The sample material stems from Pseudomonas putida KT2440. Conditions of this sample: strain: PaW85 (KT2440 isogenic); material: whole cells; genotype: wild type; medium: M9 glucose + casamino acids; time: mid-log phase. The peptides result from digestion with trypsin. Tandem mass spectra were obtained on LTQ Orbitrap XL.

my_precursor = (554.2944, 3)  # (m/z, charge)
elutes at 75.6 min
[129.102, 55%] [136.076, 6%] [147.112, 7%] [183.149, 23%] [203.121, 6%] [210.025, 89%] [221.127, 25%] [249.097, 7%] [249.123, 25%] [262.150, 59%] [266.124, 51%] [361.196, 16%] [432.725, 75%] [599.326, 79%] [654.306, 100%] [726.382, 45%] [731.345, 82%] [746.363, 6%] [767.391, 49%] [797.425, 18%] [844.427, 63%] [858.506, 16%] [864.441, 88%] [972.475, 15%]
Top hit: AKAQAAANAPLGSSFEK (prob. 90%)
Formula: C72H117N21O24
Calculated mass: 1659.8580 Da
Share of listed intensity explained: 49%
Backbone bonds with an ion: 5 of 16
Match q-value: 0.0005
From protein: Lipoprotein (PP_5304, Q88C79)
Protein's organism: Pseudomonas putida
Measured neutral mass: 1659.861 Da
Peak annotations:
[129.102, 55%](y1-H2O) [136.076, 6%](n/a) [147.112, 7%](y1) [183.149, 23%](n/a) [203.121, 6%](n/a) [210.025, 89%](n/a) [221.127, 25%](n/a) [249.097, 7%](n/a) [249.123, 25%](n/a) [262.150, 59%](b6-H2O++) [266.124, 51%](n/a) [361.196, 16%](n/a) [432.725, 75%](y8++) [599.326, 79%](n/a) [654.306, 100%](y6) [726.382, 45%](b8) [731.345, 82%](n/a) [746.363, 6%](n/a) [767.391, 49%](y7) [797.425, 18%](b9) [844.427, 63%](n/a) [858.506, 16%](n/a) [864.441, 88%](y8) [972.475, 15%](n/a)